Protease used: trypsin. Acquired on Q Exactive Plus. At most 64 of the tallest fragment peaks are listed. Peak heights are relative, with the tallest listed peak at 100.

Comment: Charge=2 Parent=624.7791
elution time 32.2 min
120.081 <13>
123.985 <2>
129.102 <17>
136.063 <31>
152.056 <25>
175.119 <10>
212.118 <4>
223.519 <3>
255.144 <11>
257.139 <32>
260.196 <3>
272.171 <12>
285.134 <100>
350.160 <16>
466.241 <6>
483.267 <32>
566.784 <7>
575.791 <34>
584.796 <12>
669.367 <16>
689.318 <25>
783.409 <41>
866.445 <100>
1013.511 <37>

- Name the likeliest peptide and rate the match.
  HFT(+79.97)NSVPNPR
Certainty: 95%

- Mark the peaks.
  imm(F) 120.081, y1 175.119, y2-NH3 255.144, a2 257.139, y2 272.171, b2 285.134, y4-NH3 466.241, y4 483.267, prec-H3PO4(2+) 575.791, y6 669.367, y7 783.409, y8-H3PO4 866.445, y9-H3PO4 1013.511